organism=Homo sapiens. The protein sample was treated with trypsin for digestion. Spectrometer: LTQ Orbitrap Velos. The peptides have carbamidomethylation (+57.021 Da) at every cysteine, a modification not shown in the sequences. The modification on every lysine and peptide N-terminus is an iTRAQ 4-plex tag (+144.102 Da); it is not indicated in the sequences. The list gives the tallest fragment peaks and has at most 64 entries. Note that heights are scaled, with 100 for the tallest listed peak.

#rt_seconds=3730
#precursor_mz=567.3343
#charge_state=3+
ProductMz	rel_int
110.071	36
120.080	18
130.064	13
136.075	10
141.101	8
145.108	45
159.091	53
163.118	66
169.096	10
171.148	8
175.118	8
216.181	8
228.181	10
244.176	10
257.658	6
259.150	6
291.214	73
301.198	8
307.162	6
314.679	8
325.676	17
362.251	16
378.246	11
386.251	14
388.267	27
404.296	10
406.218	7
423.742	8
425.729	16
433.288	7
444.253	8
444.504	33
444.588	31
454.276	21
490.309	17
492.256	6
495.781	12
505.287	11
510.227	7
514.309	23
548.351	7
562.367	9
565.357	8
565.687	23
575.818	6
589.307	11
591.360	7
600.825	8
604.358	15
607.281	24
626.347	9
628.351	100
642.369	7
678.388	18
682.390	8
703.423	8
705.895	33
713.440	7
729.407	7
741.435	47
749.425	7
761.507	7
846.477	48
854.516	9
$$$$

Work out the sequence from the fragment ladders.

The precursor m/z of 567.3343 at charge 3+ translates to a neutral mass of 1698.981 Da.

Reading from the C-terminal end, the y series starts at water plus a proton (19.018):
y1 291.214: +272.196 = K(+144.10)
y2 362.251: +71.037 = A
y3 433.288: +71.037 = A
y4 490.309: +57.021 = G
y5 591.360: +101.051 = T
y6 678.388: +87.028 = S
y7 749.425: +71.037 = A
y8 846.477: +97.052 = P
Gap from the last y ion to MH+: 853.51 = a gap, not read here

Starting from a proton (1.007), the b series reads from the N-terminus:
b(n) 386.251: +385.244 = a gap that fits L/I + Q, after taking off the terminal +144.10 (order open)
b(n) 514.309: +128.058 = Q
b(n) 628.351: +114.042 = N
b(n) 741.435: +113.084 = L/I
b(n) 854.516: +113.081 = L/I

So far the sequence reads {385.244}QNLLPASTGAAK, with masses in place of the unread parts. Read L as L or I.

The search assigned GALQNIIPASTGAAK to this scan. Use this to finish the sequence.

385.244: (itraq4)-GAL, 385.245 by calculation
Total: 1698.987 Da calculated, 1698.981 Da from the precursor.

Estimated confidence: almost certain
Fragment assignments: y1 at 291.214, y2 at 362.251, y3 at 433.288, y4 at 490.309, y5 at 591.360, y6 at 678.388, y7 at 749.425, y8 at 846.477, y8++ at 423.742, b3 at 386.251, b4 at 514.309, b5 at 628.351, b6 at 741.435, b7 at 854.516, a6 at 713.440, tag ion at 145.108